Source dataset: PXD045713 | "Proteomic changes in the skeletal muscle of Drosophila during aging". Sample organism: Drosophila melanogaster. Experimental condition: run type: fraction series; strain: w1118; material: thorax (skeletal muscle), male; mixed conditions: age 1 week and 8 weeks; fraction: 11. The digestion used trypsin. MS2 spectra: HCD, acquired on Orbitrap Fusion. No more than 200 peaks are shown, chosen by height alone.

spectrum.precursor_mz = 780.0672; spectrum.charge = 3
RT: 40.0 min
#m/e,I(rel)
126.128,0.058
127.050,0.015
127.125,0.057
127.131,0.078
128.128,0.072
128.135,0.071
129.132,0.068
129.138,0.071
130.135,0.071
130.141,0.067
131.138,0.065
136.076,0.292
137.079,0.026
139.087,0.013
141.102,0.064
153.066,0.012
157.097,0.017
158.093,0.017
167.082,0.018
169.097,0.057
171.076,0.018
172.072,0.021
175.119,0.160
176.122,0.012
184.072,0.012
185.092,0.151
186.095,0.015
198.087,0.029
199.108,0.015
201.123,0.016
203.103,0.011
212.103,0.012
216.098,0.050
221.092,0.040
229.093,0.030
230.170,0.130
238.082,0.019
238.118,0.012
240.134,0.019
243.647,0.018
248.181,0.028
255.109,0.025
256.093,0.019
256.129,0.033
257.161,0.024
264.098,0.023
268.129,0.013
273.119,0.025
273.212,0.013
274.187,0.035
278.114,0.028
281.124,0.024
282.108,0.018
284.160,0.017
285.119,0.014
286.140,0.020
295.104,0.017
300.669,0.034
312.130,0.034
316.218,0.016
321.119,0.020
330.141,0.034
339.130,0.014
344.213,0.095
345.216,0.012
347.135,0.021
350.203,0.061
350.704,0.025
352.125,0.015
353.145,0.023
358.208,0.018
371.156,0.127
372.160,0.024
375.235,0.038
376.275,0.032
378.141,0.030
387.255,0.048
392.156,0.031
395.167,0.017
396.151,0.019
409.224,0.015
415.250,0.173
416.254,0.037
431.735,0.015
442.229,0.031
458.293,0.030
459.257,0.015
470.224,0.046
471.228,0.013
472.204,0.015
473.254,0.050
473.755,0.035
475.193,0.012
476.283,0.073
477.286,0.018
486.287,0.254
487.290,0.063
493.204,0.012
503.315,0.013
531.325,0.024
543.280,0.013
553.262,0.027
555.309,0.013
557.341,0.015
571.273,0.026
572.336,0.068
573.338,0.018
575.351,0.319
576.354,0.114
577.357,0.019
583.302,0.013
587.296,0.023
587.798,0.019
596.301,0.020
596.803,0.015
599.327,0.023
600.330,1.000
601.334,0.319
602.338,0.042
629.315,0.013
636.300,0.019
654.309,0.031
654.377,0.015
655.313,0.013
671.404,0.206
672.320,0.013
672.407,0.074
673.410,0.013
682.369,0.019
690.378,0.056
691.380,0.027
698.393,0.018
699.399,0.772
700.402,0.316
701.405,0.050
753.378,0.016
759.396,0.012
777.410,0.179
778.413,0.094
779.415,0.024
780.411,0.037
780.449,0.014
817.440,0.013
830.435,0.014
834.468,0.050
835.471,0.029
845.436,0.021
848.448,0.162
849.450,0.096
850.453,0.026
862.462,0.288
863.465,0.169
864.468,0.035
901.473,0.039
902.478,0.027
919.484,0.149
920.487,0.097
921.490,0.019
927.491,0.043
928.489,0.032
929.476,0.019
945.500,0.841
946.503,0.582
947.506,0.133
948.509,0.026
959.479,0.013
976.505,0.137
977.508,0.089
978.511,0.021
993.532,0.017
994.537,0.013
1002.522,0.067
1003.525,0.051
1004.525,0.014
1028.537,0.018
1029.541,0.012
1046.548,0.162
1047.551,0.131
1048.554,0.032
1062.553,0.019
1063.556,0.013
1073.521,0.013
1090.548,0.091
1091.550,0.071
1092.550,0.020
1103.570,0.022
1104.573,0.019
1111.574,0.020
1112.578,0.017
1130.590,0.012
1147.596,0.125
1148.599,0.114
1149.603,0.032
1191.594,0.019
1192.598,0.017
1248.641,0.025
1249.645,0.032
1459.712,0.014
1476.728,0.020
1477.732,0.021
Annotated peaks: {"126.128": "reporter", "127.125": "reporter", "127.131": "reporter", "128.128": "reporter", "128.135": "reporter", "129.132": "reporter", "129.138": "reporter", "130.135": "reporter", "130.141": "reporter", "131.138": "reporter", "136.076": "imm(Y)", "137.079": "imm(Y)+i", "141.102": "internal-PA-CO", "158.093": "y1-NH3", "169.097": "internal-PA", "172.072": "internal-GN", "175.119": "y1", "176.122": "y1+i", "185.092": "internal-TT-H2O", "186.095": "internal-TT-H2O+i", "198.087": "internal-NT-H2O", "199.108": "internal-TP", "201.123": "internal-VT", "203.103": "internal-TT", "216.098": "internal-NT", "221.092": "internal-YG", "229.093": "internal-GGN", "230.170": "tag ion", "238.118": "internal-PAS-H2O", "255.109": "internal-GNT-H2O", "256.129": "internal-PAS", "257.161": "y2-NH3", "273.119": "internal-GNT", "274.187": "y2", "278.114": "internal-YGG", "316.218": "a1", "330.141": "internal-GGNT", "344.213": "b1", "345.216": "b1+i", "358.208": "y3-NH3", "371.156": "internal-PASD", "372.160": "internal-PASD+i", "375.235": "y3", "387.255": "a2", "392.156": "internal-YGGN", "415.250": "b2", "416.254": "b2+i", "458.293": "a3", "459.257": "y4-NH3", "470.224": "internal-PASDV", "471.228": "internal-PASDV+i", "473.254": "y9²⁺", "473.755": "y9²⁺+i", "476.283": "y4", "477.286": "y4+i", "486.287": "b3", "487.290": "b3+i", "557.341": "y5-H2O", "571.273": "internal-PASDVT", "572.336": "a4", "573.338": "a4+i", "575.351": "y5", "576.354": "y5+i", "577.357": "y5+2i", "583.302": "b4-NH3", "600.330": "b4", "601.334": "b4+i", "602.338": "b4+2i", "671.404": "a5", "672.407": "a5+i", "673.410": "a5+2i", "682.369": "b5-NH3", "690.378": "y6", "691.380": "y6+i", "699.399": "b5", "700.402": "b5+i", "701.405": "b5+2i", "759.396": "y7-H2O", "777.410": "y7", "778.413": "y7+i", "779.415": "y7+2i", "830.435": "y8-H2O", "834.468": "a6", "835.471": "a6+i", "845.436": "b6-NH3", "848.448": "y8", "849.450": "y8+i", "850.453": "y8+2i", "862.462": "b6", "863.465": "b6+i", "864.468": "b6+2i", "901.473": "b7-H2O", "902.478": "b7-H2O+i", "919.484": "b7", "920.487": "b7+i", "921.490": "b7+2i", "927.491": "y9-H2O", "928.489": "y9-H2O+i", "945.500": "y9", "946.503": "y9+i", "947.506": "y9+2i", "948.509": "a8", "959.479": "b8-NH3", "976.505": "b8", "977.508": "b8+i", "978.511": "b8+2i", "1028.537": "y10-H2O", "1029.541": "y10-H2O+i", "1046.548": "y10", "1047.551": "y10+i", "1048.554": "y10+2i", "1062.553": "a9", "1063.556": "a9+i", "1073.521": "b9-NH3", "1090.548": "b9", "1091.550": "b9+i", "1092.550": "b9+2i", "1147.596": "y11", "1148.599": "y11+i", "1149.603": "y11+2i", "1191.594": "b10", "1192.598": "b10+i", "1248.641": "y12", "1249.645": "y12+i", "1459.712": "y15-NH3", "1476.728": "y15", "1477.732": "y15+i"}
Rank 1: [+229.1629]-NAANVYGGNTTTPASDVTTVR
Match probability: 99%
Mods: a TMT 6/10/11-plex tag on the N-terminus
Molecular formula: C95[13C]4H161N28[15N]O36
Monoisotopic mass: 2337.1764 Da
Mass error: +1.5 ppm
Bonds covered: 20 of 20
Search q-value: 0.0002
From protein: Basigin, isoform G (Bsg, Q7KTJ7)
Taxon: Drosophila melanogaster
Measured neutral mass: 2337.180 Da